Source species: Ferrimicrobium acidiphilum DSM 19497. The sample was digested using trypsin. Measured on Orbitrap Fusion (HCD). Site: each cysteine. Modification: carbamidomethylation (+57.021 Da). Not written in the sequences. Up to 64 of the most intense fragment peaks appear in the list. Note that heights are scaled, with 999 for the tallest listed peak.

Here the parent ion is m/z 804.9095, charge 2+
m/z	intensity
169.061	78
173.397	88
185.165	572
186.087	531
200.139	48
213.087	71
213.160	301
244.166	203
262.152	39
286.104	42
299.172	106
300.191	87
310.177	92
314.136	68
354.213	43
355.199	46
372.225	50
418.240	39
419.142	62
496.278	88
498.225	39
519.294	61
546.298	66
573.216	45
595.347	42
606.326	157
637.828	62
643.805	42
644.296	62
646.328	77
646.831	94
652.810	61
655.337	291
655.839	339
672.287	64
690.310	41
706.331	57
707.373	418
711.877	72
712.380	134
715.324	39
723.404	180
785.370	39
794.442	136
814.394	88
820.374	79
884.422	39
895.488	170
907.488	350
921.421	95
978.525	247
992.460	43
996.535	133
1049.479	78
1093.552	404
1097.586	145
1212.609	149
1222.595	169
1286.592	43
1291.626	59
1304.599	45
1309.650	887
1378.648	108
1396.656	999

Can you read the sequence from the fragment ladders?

The precursor sits at m/z 804.9095 with charge 2+, so the neutral mass is 1607.804 Da.

y fragments, read from the C-terminus, starting with one water and one proton (19.018):
y2 244.166: +225.148 = possibly K + P
y3 372.225: +128.059 = Q
y4 519.294: +147.069 = F
y5 606.326: +87.032 = S
y6 707.373: +101.047 = T
y8 907.488: +200.115 = possibly L/I + S, or T + V
y9 978.525: +71.037 = A
y10 1093.552: +115.027 = D
y11 1222.595: +129.043 = perhaps E
y13 1396.656: +174.061 = perhaps S + S
End of the y ladder to MH+: 212.16 = possibly L/I + V

b ions, from the N-terminus, starting at a proton (1.007):
b2 213.160: +212.153 = possibly L/I + V
b3 300.191: +87.031 = S

From b 300.191, y 1222.595 and the neutral mass: 87.03 = S

These singly charged ions give only part of the sequence: [gap 212.153]SS[gap 129.043]DA[gap 200.115]TSFQ[gap 225.148].

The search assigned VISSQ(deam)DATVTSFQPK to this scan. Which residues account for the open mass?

- VI: calculated 212.152, observed 212.153
- Q(deam): calculated 129.043, observed 129.043
- TV: calculated 200.116, observed 200.115
- PK: calculated 225.148, observed 225.148
Calculated mass 1607.804 Da; observed 1607.804 Da.

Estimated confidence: 99%
Peak annotations: y13 at 1396.656 | a2 at 185.165 | y6 at 707.373 | y10 at 1093.552 | y8 at 907.488 | b2 at 213.160 | y9 at 978.525 | y2 at 244.166 | y11 at 1222.595 | y5 at 606.326 | y13-H2O at 1378.648 | b3 at 300.191 | int SSQ(deam)D at 419.142 | y4 at 519.294 | y12-H2O at 1291.626 | y3 at 372.225 | y3-NH3 at 355.199 | y3-H2O at 354.213 | b8-H2O at 785.370